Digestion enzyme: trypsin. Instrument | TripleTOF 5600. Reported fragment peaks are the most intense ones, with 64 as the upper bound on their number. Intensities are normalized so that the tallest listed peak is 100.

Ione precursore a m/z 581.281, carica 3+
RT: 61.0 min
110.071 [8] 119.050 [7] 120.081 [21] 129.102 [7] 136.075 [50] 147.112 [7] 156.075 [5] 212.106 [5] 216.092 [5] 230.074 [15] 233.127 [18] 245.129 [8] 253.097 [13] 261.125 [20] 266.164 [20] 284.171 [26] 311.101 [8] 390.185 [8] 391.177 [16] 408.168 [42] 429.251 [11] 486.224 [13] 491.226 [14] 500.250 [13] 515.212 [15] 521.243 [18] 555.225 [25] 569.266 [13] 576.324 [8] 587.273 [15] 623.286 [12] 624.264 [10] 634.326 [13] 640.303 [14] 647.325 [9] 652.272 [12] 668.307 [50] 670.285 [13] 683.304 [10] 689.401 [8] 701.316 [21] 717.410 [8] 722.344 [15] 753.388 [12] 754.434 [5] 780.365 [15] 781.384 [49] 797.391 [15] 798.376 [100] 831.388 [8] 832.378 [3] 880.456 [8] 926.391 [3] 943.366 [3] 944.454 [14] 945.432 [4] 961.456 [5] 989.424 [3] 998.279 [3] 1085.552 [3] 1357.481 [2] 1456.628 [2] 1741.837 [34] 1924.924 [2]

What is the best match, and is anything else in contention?
FPYM(+15.99)LLYPNTSDHK
Confidence: 99%

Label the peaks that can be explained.
110.071 Imm-H
120.081 Imm-F
129.102 y1-H2O
136.075 Imm-Y
147.112 y1
233.127 internal-PY-CO
245.129 b2
261.125 internal-PY
284.171 y2
390.185 b3-H2O
391.177 y7-NH3 2+
486.224 y4
491.226 b4-CH4SO
521.243 internal-PYM(+15.99)L
555.225 b4
569.266 y5-H2O
587.273 y5
634.326 internal-PYM(+15.99)LL
668.307 b5
683.304 y6-H2O
701.316 y6
780.365 y7-H2O
781.384 b6
797.391 internal-PYM(+15.99)LLY
798.376 y7
880.456 b7-CH4SO
944.454 b7

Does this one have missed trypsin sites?
The peptide contains none.

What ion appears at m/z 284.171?
The identity of the m/z 284.171 peak is y2: the last 2 residues (HK), charge 1+.